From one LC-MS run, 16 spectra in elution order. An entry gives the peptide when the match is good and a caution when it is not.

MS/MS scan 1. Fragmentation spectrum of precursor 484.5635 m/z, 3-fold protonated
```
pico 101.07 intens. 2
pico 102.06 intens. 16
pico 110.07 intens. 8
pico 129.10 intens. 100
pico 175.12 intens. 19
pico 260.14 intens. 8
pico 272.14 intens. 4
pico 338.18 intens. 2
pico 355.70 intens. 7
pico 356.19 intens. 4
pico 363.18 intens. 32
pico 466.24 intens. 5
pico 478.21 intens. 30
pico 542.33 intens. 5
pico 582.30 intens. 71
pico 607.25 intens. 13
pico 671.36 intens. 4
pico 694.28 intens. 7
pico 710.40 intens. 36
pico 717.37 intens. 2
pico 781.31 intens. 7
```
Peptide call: KLQTAESSEDGMR, probability 0.99
Precursor mass error: -2.4 ppm; Protein: DNA topoisomerase 1 (topA, Q88KZ9); Precursor neutral mass: 1450.669 Da
Peaks accounted for: imm Q = 101.07 | imm E = 102.06 | y1 = 175.12 | y3 = 363.18 | y4 = 478.21 | b5 = 542.33 | y5 = 607.25 | b6 = 671.36 | y6 = 694.28 | y7 = 781.31

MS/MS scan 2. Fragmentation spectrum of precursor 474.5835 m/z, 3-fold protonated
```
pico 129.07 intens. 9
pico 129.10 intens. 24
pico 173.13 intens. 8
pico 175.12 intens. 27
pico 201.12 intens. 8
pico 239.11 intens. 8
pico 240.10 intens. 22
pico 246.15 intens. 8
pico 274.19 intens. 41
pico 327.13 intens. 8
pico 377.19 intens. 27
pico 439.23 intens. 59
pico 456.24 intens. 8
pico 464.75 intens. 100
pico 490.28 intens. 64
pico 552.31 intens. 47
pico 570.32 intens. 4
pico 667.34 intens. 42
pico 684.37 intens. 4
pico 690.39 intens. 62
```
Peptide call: KQLEANADITRY, probability 0.90
Precursor mass error: -1.7 ppm; Protein: Periplasmic chaperone PpiD (PP_2304, Q88KI6); Precursor neutral mass: 1420.729 Da
Peaks accounted for: y3 = 439.23 | y4 = 552.31 | b5 = 570.32 | y5 = 667.34 | b6 = 684.37

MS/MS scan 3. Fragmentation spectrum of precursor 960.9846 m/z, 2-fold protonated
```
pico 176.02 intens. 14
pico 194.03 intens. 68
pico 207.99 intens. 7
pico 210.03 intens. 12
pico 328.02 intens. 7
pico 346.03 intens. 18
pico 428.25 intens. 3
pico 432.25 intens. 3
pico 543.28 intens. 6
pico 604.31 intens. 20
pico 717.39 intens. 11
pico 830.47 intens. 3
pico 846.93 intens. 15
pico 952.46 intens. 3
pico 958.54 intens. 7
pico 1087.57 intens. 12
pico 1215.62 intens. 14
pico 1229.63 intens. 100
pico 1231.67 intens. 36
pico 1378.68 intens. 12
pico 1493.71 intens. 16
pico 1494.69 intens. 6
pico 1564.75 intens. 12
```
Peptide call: LDKADYQEQLITEQAR, probability 0.99
Precursor mass error: -2.2 ppm; Protein: Polyphosphate kinase-2-related domain-containing protein (PP_1752, Q88M23); Precursor neutral mass: 1919.955 Da
Peaks accounted for: b4 = 428.25 | b5 = 543.28 | y5 = 604.31 | y6 = 717.39 | y7 = 830.47 | y14^2 = 846.93 | parent-17^2 = 952.46 | y8 = 958.54 | y9 = 1087.57 | y10 = 1215.62 | y11 = 1378.68 | y12 = 1493.71 | y13 = 1564.75

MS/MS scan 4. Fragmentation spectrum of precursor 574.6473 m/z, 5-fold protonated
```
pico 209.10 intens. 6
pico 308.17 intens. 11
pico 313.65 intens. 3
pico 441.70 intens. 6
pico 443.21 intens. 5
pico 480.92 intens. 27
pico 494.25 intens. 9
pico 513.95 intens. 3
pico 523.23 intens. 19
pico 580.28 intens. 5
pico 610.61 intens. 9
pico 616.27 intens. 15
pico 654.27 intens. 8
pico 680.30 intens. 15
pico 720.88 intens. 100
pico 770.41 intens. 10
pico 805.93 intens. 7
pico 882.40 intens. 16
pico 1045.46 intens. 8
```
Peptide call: HAVWC[Carbamidomethyl]QEEPMNQGAWYSSQHHMR, probability 0.99
Precursor mass error: -2.3 ppm; Protein: 2-oxoglutarate dehydrogenase E1 component (sucA, Q88FA9); Precursor neutral mass: 2868.200 Da
Peaks accounted for: b2 = 209.10 | b3 = 308.17 | y7^2 = 441.70 | y3 = 443.21 | b4 = 494.25 | y8^2 = 523.23 | y4 = 580.28 | y15^3 = 610.61 | y9^2 = 616.27 | b5 = 654.27 | y11^2 = 680.30 | y7 = 882.40 | y8 = 1045.46

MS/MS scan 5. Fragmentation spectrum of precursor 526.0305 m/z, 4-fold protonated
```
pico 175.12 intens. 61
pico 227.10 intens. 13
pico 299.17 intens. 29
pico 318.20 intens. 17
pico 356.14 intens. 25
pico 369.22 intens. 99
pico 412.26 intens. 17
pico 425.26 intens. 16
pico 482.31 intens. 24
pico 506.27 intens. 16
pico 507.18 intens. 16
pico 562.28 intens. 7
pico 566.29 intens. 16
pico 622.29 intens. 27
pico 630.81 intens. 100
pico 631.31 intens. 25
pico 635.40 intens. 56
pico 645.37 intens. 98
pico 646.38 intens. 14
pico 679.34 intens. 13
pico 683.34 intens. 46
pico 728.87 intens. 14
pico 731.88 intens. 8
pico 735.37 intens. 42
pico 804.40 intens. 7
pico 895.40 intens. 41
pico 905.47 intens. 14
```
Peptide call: KRDTLQYPEEPVYLPPR, probability 0.99
Precursor mass error: -3.6 ppm; Protein: NADH-quinone oxidoreductase subunit I (nuoI, Q88FH0); Precursor neutral mass: 2100.093 Da
Peaks accounted for: y1 = 175.12 | int(PE) = 227.10 | b5-17^2 = 299.17 | int(PEE) = 356.14 | y3 = 369.22 | y4 = 482.31 | b9^2 = 566.29 | b10-17^2 = 622.29 | b10^2 = 630.81 | y5 = 645.37 | b11^2 = 679.34 | b12^2 = 728.87 | y12-18^2 = 735.37

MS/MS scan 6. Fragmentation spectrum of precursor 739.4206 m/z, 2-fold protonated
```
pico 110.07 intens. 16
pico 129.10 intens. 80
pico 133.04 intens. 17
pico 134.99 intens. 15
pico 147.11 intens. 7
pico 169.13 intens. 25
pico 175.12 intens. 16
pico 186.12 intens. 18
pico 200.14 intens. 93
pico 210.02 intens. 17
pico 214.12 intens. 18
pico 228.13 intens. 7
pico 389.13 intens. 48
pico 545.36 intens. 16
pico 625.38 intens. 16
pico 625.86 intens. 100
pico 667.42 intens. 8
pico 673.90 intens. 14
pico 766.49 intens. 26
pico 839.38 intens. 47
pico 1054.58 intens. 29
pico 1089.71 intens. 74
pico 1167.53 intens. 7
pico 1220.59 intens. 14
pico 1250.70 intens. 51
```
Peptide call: MPC[Carbamidomethyl]PLLVVKPAPR, probability 0.99
Precursor mass error: -2.9 ppm; Protein: Universal stress protein family (PP_2648, Q88JK1); Precursor neutral mass: 1476.827 Da
Peaks accounted for: imm C(cam) = 133.04 | y1 = 175.12 | b3 = 389.13 | y10^2 = 545.36 | y11^2 = 625.38 | y6 = 667.42 | y12^2 = 673.90 | y7 = 766.49 | y10 = 1089.71

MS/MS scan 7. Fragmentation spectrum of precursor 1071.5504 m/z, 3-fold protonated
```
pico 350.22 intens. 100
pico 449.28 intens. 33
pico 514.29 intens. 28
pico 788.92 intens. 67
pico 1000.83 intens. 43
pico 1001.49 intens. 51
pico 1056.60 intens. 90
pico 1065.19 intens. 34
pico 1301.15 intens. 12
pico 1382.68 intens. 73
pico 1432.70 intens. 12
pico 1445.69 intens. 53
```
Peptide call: VIHVYTHDSIGLGEDGPTHQPIEQLTSLR, probability 0.60
Precursor neutral mass: 3211.629 Da
Peaks accounted for: b3 = 350.22 | b4 = 449.28 | y14^2 = 788.92 | y27^3 = 1000.83 | y9 = 1056.60 | y24^2 = 1301.15 | y25^2 = 1382.68

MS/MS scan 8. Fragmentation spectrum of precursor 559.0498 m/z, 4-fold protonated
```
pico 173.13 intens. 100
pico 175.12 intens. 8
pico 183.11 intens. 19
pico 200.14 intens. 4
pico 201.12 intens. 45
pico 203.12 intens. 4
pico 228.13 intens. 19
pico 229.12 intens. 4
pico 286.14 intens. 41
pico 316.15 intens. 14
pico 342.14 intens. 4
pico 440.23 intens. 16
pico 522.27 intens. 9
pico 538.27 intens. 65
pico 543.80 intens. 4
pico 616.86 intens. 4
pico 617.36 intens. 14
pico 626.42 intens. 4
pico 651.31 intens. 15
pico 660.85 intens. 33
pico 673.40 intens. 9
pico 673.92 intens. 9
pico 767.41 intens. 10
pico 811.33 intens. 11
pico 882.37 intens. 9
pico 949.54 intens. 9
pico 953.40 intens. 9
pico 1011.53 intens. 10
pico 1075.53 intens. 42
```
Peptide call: QVMVLENVSFHHADGPLLVK, probability 0.90
Precursor mass error: -1.1 ppm; Protein: ATP-binding protein Uup (uup, Q88L06); Precursor neutral mass: 2232.170 Da
Peaks accounted for: a2 = 200.14 | b2 = 228.13 | b3-17 = 342.14 | b4-18 = 440.23 | y10^2 = 543.80 | y6 = 626.42 | y12^2 = 660.85 | y14^2 = 767.41 | y9 = 949.54

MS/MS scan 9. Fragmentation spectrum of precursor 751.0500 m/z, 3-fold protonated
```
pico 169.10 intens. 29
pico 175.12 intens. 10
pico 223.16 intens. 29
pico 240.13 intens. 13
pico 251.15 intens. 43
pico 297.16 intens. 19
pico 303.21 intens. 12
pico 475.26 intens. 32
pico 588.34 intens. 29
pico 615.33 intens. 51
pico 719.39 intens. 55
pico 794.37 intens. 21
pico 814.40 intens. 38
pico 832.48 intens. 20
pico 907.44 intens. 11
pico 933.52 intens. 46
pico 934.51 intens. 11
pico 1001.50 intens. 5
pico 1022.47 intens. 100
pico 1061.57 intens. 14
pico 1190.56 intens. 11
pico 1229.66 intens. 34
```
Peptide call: HLLDEEGLDPAQTLMIGDRK, probability 0.99
Precursor mass error: -1.4 ppm; Protein: 5'-nucleotidase (PP_0094, Q88RN5); Precursor neutral mass: 2250.128 Da
Peaks accounted for: int(PA) = 169.10 | a2 = 223.16 | b4^2 = 240.13 | b2 = 251.15 | int(PAQ) = 297.16 | y2 = 303.21 | y4 = 475.26 | y5 = 588.34 | y11^2 = 615.33 | y6 = 719.39 | b7 = 794.37 | y7 = 832.48 | b8 = 907.44 | y8 = 933.52 | b9 = 1022.47 | y9 = 1061.57 | b11 = 1190.56 | y11 = 1229.66

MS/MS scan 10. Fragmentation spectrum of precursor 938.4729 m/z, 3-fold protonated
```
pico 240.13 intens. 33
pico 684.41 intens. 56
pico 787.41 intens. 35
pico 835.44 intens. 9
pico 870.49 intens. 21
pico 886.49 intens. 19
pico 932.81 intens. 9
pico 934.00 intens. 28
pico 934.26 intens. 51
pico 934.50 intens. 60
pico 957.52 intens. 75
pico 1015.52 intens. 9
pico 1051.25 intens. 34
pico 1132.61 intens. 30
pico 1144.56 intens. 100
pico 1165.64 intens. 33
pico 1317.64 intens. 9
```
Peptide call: SPADRFIVEEPSTQDAISWGPINRK, probability 0.90
Precursor mass error: -6.2 ppm; Protein: Phosphoenolpyruvate carboxykinase (ATP) (pckA, A5VX32); Precursor neutral mass: 2812.397 Da
Peaks accounted for: y6 = 684.41 | b7 = 787.41 | y15^2 = 835.44 | y7 = 870.49 | y8 = 957.52 | b9 = 1015.52 | b10 = 1144.56

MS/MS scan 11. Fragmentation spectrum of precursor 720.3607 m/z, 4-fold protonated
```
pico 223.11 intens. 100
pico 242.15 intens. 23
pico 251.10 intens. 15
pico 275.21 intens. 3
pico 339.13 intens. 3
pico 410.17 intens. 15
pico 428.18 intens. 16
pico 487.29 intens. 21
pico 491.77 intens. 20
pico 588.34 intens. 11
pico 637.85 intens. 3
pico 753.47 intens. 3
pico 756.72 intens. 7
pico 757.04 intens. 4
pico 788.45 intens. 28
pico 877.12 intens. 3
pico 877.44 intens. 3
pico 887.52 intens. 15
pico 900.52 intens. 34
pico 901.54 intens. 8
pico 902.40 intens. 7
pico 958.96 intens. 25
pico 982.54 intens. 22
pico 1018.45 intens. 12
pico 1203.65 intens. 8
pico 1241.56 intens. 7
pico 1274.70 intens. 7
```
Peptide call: SYYLDRGYINMDIASTQVSITPDKK, probability 0.90
Precursor mass error: -2.8 ppm; Protein: Outer membrane protein assembly factor BamA (bamA, Q88HI4); Precursor neutral mass: 2877.414 Da
Peaks accounted for: a2 = 223.11 | b2 = 251.10 | y2 = 275.21 | y4 = 487.29 | y5 = 588.34 | y12^2 = 637.85 | y7 = 788.45 | y8 = 887.52 | b8 = 1018.45 | y11 = 1203.65 | y12 = 1274.70

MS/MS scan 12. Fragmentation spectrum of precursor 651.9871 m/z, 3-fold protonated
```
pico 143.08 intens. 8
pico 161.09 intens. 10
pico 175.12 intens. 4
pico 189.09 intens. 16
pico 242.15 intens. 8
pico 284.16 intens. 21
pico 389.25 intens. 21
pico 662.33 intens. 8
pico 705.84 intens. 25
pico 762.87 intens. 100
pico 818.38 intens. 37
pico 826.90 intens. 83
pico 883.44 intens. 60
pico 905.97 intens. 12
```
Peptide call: STLQNSLERYEEDLTR, probability 0.90
Precursor mass error: -2.3 ppm; Protein: Ribosomal subunit interface protein (PP_5700, A0A140FWQ2); Precursor neutral mass: 1952.939 Da
Peaks accounted for: a2 = 161.09 | y1 = 175.12 | b2 = 189.09 | int(LQ) = 242.15 | b3-18 = 284.16 | y3 = 389.25 | y10^2 = 662.33 | y11^2 = 705.84 | y12^2 = 762.87 | y13-17^2 = 818.38 | y13^2 = 826.90 | y14^2 = 883.44

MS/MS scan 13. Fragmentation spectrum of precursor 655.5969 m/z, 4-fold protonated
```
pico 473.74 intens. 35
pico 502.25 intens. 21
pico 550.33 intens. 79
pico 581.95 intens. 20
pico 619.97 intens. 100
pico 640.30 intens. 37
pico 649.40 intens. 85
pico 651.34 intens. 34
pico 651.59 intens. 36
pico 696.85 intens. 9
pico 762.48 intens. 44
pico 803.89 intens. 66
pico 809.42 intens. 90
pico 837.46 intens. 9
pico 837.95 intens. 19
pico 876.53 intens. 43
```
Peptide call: [Gln->pyro-Glu]-QREIVAEHGFELVDHNLVLYVR, probability 0.90
Precursor mass error: -0.8 ppm; Protein: Ferric uptake regulation protein (fur, Q52083); Precursor neutral mass: 2618.358 Da
Peaks accounted for: b8^2 = 473.74 | b9^2 = 502.25 | y4 = 550.33 | b15^3 = 581.95 | b16^3 = 619.97 | b11^2 = 640.30 | y5 = 649.40 | parent-17^4 = 651.34 | parent-17^4 isotope = 651.59 | b12^2 = 696.85 | y6 = 762.48 | b14^2 = 803.89 | b7 = 809.42 | y14^2 = 837.46 | y7 = 876.53

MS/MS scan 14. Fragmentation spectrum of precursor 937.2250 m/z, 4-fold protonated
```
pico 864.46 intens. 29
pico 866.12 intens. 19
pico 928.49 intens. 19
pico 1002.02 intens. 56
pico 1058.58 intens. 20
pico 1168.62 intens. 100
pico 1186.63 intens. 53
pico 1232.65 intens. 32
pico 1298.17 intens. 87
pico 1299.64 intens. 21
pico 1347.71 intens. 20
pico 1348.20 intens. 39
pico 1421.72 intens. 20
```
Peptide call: VLYASADGQFVMQGYLFQIQDGKPVNLTEKTER, probability 0.90
Precursor mass error: -3.0 ppm; Protein: Thiol:disulfide interchange protein (dsbC, Q88MU9); Precursor neutral mass: 3744.871 Da
Peaks accounted for: y15^2 = 864.46 | y16^2 = 928.49 | y17^2 = 1002.02 | y18^2 = 1058.58 | y20^2 = 1168.62 | y10 = 1186.63 | y21^2 = 1232.65 | y22^2 = 1298.17 | y23^2 = 1347.71

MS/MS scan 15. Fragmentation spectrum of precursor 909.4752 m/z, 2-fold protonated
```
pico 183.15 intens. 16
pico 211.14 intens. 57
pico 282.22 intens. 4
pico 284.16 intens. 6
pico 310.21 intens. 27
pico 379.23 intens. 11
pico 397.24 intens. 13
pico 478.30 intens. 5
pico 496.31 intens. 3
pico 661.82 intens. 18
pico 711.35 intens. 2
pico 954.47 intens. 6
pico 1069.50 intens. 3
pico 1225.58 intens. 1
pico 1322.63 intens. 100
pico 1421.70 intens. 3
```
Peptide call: SVPLVPGVDFFNELER, probability 0.90
Precursor mass error: -0.1 ppm; Protein: Aminotransferase (alaC, Q88PN2); Precursor neutral mass: 1816.936 Da
Peaks accounted for: int(PL-28) = 183.15 | int(PL) = 211.14 | b3 = 284.16 | int(VPL) = 310.21 | b4-18 = 379.23 | b4 = 397.24 | b5-18 = 478.30 | b5 = 496.31 | y11^2 = 661.82 | y12^2 = 711.35 | y7 = 954.47 | y8 = 1069.50 | y10 = 1225.58 | y11 = 1322.63 | y12 = 1421.70

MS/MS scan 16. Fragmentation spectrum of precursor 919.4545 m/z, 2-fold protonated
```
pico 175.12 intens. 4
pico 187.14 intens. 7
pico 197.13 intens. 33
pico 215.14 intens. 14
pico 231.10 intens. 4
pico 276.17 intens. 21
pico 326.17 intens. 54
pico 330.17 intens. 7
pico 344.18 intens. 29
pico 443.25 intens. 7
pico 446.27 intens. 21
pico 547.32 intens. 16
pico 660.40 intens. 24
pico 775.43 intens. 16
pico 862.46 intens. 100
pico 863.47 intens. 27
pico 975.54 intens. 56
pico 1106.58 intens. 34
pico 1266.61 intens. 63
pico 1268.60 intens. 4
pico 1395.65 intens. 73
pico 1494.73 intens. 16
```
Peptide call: ITEVEC[Carbamidomethyl]MISDLTGITR, probability 0.99
Precursor mass error: -0.9 ppm; Protein: Glutamylpolyamine synthetase (spuB, Q88CJ7); Precursor neutral mass: 1836.894 Da
Peaks accounted for: y1 = 175.12 | a2 = 187.14 | b2-18 = 197.13 | b2 = 215.14 | int(TE) = 231.10 | y2 = 276.17 | b3-18 = 326.17 | int(TEV) = 330.17 | b3 = 344.18 | b4 = 443.25 | y4 = 446.27 | y5 = 547.32 | y6 = 660.40 | y7 = 775.43 | y8 = 862.46 | y9 = 975.54 | y10 = 1106.58 | y11 = 1266.61 | y12 = 1395.65 | y13 = 1494.73

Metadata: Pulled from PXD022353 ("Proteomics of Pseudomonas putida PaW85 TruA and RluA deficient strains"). The sample was obtained from Pseudomonas putida KT2440. Sample conditions: strain: PaW85 (KT2440 isogenic); material: whole cells; genotype: rluA deletion; medium: M9 glucose + casamino acids; time: mid-log phase. Enzyme used for proteolysis: trypsin. Instrument of acquisition: LTQ Orbitrap XL.